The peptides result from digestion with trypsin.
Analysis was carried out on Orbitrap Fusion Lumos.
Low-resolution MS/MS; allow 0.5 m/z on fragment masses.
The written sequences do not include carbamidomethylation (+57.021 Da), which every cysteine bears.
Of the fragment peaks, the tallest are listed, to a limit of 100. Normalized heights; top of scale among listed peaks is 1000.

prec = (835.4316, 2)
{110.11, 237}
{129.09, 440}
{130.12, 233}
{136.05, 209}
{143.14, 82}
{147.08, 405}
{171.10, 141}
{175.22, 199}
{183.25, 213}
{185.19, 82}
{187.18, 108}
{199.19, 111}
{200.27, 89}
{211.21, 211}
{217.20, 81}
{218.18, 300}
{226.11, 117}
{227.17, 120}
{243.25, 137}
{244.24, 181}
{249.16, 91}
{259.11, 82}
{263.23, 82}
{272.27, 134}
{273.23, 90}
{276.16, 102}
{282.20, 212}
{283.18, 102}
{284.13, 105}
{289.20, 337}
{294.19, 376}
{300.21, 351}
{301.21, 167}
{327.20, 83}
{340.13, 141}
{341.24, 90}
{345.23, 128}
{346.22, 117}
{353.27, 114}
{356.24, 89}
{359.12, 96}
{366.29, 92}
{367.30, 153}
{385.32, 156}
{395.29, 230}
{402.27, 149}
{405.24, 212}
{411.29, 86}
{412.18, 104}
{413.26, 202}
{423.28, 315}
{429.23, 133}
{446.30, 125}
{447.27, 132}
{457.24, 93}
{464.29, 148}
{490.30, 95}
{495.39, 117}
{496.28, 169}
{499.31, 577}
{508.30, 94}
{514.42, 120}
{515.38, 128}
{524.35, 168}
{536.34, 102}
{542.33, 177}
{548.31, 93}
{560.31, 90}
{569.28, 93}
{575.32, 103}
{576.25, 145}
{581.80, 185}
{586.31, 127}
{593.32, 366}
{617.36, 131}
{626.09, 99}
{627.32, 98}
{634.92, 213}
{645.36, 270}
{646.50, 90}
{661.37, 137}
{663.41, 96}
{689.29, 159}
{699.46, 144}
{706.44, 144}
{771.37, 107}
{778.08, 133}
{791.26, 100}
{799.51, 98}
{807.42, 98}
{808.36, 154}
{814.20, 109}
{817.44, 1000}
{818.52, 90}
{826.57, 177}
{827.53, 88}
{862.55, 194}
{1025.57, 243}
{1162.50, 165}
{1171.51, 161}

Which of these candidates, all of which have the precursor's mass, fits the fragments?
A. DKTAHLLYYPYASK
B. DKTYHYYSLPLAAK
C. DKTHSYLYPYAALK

B.

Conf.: 99%
Ions assigned: 110.11 [imm. H], 129.09 [y(1)-H2O], 136.05 [imm. Y], 147.08 [y(1)], 218.18 [y(2)], 226.11 [b(2)-H2O], 227.17 [b(2)-NH3], 244.24 [b(2)], 289.20 [y(3)], 327.20 [b(3)-H2O], 345.23 [b(3)], 402.27 [y(4)], 490.30 [b(4)-H2O], 499.31 [y(5)], 508.30 [b(4)], 581.80 [y(10)^2], 617.36 [a(5)], 645.36 [b(5)], 646.50 [b(5) M+1], 663.41 [y(11)^2], 699.46 [y(7)], 778.08 [y(13)^2], 791.26 [b(6)-NH3], 808.36 [b(6)], 826.57 [precursor-H2O^2], 862.55 [y(8)], 1025.57 [y(9)], 1171.51 [b(9)]